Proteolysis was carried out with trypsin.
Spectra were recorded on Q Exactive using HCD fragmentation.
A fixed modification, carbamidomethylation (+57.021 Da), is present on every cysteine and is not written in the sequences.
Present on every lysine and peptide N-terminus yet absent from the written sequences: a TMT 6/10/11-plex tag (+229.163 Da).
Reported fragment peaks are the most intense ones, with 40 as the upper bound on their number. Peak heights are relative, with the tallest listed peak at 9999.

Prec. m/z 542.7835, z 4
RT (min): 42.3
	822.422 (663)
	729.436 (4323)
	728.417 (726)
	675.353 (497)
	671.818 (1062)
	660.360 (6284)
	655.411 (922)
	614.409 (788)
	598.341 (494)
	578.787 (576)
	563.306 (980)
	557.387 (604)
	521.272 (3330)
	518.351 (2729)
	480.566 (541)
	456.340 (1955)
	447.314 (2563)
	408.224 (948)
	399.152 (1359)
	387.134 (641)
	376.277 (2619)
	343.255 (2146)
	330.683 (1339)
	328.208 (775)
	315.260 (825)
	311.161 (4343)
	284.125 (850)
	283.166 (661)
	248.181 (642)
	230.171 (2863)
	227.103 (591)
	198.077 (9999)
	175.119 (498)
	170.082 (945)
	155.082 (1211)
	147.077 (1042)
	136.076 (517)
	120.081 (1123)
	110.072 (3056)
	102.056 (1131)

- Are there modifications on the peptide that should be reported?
  No.

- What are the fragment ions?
  376.277 (y1 +K); 447.314 (y2 +A); 518.351 (y3 +A); 655.411 (y4 +H); 328.208 (y4²⁺); 408.224 (y5²⁺ +C); 521.272 (y7²⁺ +PE); 578.787 (y8²⁺ +D); 671.818 (y10²⁺ +GE); 480.566 (y11³⁺ +P); 343.255 (b1 +I); 456.340 (b2 +L); 557.387 (b3 +T); 614.409 (b4 +G); 729.436 (b5 +D); 315.260 (a1); 155.082 (internal-PG); 227.103 (internal-PE); 284.125 (internal-PGE); 387.134 (internal-PEC); 399.152 (internal-DPGE); 102.056 (immonium E); 110.072 (immonium H); 230.171 (tag ion)

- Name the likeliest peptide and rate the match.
  ILTGDPGEDPECHAAK
Certainty: 0.99

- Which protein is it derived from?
  Importin 7 (IPO7, A0A669DMS1), residues 725 to 740.

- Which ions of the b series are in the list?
  b1, b2, b3, b4 and b5.

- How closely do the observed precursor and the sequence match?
  The expected m/z is 542.7819, making the error +2.9 ppm.